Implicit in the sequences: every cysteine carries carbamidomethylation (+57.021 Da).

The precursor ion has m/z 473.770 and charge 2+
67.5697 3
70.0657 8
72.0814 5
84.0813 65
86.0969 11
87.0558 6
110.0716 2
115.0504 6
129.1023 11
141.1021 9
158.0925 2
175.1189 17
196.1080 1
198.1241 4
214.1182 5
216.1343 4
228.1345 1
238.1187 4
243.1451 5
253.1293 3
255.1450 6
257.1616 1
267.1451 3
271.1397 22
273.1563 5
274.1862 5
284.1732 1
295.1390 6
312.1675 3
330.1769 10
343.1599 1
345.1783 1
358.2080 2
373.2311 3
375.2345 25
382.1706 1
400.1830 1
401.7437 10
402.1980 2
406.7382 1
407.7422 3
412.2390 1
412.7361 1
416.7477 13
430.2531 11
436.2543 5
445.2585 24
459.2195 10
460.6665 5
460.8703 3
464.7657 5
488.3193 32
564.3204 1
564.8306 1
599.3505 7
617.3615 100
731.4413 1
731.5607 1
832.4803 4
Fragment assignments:
175.1189: y1 +R
274.1862: y2 +V
375.2345: y3 +T
488.3193: y4 +I
617.3615: y5 +E
430.2531: y6++ +K(+114.04)
330.1769: b2 +SK(+114.04)
459.2195: b3 +E
158.0925: y1-NH3
257.1616: y2-NH3
358.2080: y3-NH3
599.3505: y5-H2O
312.1675: b2-H2O
464.7657: p-H2O++
72.0814: immonium V
86.0969: immonium L/I
Likeliest peptide: SK(+114.04)EITVR
Confidence: 99%
Mods: a diglycine remnant of ubiquitin on K2; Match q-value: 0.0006; Precursor neutral mass: 945.525 Da; Order taken from the database: none

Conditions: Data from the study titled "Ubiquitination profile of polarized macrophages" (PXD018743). Species of origin: Mus musculus. The study profiles protein ubiquitination in mouse macrophages polarized by different stimuli. Macrophages treated with PBS (control), LPS (pro-inflammatory) or IL-4 (alternative stimulation) were subjected to ubiquitin-remnant (K-ε-GG) peptide enrichment and label-free LC-MS/MS, one run per condition. Recorded for this sample: material: macrophages; treatment: interleukin-4; extract: K-ε-GG ubiquitin remnant peptide enrichment. Digestion of the proteins employed trypsin. Recorded with HCD fragmentation (instrument: Q Exactive).